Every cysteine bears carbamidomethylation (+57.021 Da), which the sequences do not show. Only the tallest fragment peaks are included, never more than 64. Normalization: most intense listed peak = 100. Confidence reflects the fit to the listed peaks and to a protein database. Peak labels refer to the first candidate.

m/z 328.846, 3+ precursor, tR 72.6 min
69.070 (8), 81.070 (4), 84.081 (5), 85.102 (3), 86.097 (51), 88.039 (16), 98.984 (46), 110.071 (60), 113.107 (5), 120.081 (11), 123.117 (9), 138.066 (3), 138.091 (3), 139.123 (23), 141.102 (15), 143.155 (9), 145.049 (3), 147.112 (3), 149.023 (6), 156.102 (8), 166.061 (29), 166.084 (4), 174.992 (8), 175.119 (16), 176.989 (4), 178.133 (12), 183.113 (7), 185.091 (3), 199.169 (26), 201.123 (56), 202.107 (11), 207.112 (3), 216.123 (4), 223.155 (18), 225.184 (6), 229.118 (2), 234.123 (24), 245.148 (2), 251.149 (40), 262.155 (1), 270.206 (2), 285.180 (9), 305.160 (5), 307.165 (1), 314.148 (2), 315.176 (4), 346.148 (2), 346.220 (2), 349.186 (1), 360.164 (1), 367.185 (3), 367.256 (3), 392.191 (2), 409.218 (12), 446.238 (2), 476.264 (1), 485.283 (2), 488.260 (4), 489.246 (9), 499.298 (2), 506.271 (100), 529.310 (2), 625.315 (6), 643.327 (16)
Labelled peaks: 175.119: y1 +R, 409.218: y3 +SF, 506.271: y4 +P, 643.327: y5 +H, 229.118: b2 +DL, 305.160: y2-NH3, 392.191: y3-NH3, 488.260: y4-H2O, 489.246: y4-NH3, 625.315: y5-H2O, 88.039: a1, 201.123: a2, 185.091: internal PS, 223.155: internal LH-CO, 251.149: internal LH, 86.097: immonium L/I, 110.071: immonium H, 120.081: immonium F
Call: DLLHPSFR
Conf.: 98%
Mods: none | Cleavages seen: 5 of 7 | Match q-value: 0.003 | Residues whose order the peaks leave open: D1-L2, S6-F7

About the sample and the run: The sample was prepared from Schistosoma mansoni. Sample details: material: male head; time: adult, 45 days after mouse infection; sex: male. Digestion protease: trypsin.